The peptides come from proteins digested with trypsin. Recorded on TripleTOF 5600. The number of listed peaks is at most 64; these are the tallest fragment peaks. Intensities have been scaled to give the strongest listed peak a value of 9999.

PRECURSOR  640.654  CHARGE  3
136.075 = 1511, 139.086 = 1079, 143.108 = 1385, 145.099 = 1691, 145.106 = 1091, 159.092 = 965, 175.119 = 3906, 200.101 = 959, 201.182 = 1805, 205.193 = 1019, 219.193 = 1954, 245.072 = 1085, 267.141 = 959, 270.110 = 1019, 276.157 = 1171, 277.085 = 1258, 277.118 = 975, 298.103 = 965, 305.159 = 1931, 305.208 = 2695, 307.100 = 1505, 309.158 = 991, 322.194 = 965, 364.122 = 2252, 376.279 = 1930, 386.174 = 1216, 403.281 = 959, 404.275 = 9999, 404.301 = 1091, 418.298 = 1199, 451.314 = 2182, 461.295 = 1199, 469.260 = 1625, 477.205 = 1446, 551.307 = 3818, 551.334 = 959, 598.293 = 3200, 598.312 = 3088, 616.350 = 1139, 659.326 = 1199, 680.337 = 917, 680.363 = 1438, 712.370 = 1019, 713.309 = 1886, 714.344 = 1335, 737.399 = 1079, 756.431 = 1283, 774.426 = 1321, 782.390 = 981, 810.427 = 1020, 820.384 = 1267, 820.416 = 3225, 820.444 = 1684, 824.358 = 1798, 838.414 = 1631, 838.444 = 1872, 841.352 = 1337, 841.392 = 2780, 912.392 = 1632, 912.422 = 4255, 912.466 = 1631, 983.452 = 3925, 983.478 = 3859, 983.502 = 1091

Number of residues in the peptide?
14 amino acid residues.

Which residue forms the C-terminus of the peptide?
Arginine, i.e. R.

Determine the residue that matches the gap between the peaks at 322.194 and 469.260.
The distance between the peaks is 147.066, which fits the residue mass of phenylalanine (F), 147.068.

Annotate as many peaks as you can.
y1 +R = 175.119, y2 +F = 322.194, y3 +F = 469.260, y4 +E = 598.293, y6 +QD = 841.392, y7 +A = 912.422, y8 +A = 983.452, b1 +[+304.2054]-V = 404.275, b2 +M[+15.9949] = 551.307, b3 +E = 680.363, b5 +GT = 838.414, y2-NH3 = 305.159, y6-NH3 = 824.358, b5-CH4SO = 774.426, b5-H2O = 820.416, a1 = 376.279, a5 = 810.427, int(AQ) = 200.101, int(M[+15.9949]E) = 277.085, int(EF) = 277.118

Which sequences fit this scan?
[+304.2054]-VM[+15.9949]EGTVAAQDEFFR
How sure: 99%
Could also be: none found

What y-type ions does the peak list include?
y1, y2, y3, y4, y6, y7 and y8.

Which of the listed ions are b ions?
b1, b2, b3 and b5.

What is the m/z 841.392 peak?
m/z: 841.392 | Ion: y6 | Description: the last 6 residues (QDEFFR), charge 1+